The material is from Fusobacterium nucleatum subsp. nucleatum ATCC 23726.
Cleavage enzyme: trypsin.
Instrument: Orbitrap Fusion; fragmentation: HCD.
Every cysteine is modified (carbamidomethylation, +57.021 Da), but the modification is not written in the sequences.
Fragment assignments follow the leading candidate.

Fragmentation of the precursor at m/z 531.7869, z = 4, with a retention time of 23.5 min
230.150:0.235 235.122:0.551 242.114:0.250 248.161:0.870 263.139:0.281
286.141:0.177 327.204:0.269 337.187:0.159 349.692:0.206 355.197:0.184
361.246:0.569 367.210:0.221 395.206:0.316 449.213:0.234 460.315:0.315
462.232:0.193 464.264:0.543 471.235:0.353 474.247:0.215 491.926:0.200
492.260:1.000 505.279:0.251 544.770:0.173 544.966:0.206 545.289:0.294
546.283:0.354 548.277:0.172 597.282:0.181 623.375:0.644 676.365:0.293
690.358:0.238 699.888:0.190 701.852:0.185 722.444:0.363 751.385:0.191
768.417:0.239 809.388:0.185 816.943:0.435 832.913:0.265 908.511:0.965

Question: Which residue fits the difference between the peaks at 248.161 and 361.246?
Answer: Observed difference: 113.085. Matching residue: leucine or isoleucine (L/I). Residue mass: 113.084.

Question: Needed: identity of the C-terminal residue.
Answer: Lysine (K).

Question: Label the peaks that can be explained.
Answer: 492.260 b5, 908.511 y8, 248.161 y2, 623.375 y5, 361.246 y3, 235.122 internal HP, 464.264 a5, 816.943 y14 2+, 722.444 y6, 471.235 b9 2+, 395.206 internal GSIH, 460.315 y4, 676.365 y18 3+, 263.139 internal VY, 327.204 a4, 832.913 b15 2+, 242.114 b3, 768.417 y13 2+, 230.150 y2-H2O, 474.247 b5-H2O, 544.966 y14 3+, 462.232 b9-H2O 2+, 751.385 b14 2+, 699.888 y12 2+, 701.852 b13 2+, 355.197 b4, 597.282 internal PHTNF, 286.141 internal GEV, 544.770 b10 2+, 337.187 b4-H2O

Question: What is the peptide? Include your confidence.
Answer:
* PGSIHPHTNFKGEVYVLTK 99%